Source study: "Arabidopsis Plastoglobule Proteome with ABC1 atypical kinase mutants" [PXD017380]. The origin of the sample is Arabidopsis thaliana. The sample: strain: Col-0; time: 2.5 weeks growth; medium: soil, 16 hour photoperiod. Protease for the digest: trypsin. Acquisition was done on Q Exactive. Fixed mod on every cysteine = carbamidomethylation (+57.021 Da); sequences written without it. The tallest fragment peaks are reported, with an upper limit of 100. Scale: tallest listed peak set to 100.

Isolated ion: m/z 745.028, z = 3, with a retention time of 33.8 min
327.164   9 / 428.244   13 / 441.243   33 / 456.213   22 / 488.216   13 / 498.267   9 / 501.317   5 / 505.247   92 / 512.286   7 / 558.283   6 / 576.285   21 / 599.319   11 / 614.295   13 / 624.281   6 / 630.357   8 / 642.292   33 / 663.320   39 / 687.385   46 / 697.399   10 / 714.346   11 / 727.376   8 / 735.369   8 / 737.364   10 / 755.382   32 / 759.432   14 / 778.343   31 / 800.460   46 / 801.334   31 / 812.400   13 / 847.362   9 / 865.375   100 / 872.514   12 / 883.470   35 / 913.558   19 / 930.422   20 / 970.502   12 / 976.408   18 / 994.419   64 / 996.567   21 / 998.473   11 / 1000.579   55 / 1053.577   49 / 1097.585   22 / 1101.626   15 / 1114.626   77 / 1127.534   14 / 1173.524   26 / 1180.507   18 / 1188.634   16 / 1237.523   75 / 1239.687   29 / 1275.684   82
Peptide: LKPTQEWIGWESDSAPM(+15.99)NK (confidence 99%)
Chemical formula: C99H149N25O32S
Intensity explained: 54%
Order not fixed by the main ion series: L1-E6, P16-K19
Fragment assignments:
456.213,internal PTQE
488.216,y(4)-NH3
505.247,y(4)
512.286,y(5)-CH4SO
576.285,y(5)
599.319,y(6)-CH4SO
642.292,internal PTQEW
663.320,y(6)
697.399,b(6)
714.346,y(7)-CH4SO
755.382,internal PTQEWI
778.343,y(7)
847.362,y(8)-H2O
865.375,y(8)
883.470,b(7)
930.422,y(9)-CH4SO
976.408,y(9)-H2O
994.419,y(9)
996.567,b(8)
1053.577,b(9)
1173.524,y(11)-CH4SO
1180.507,y(10)
1237.523,y(11)
Probable second peptide in the scan: SSTVNSLIGEQVVR, 2+, precursor 744.91. Ions: y(4) 501.317, y(5) 630.357, y(6) 687.385, y(8) 913.558, y(9) 1000.579, y(10) 1114.626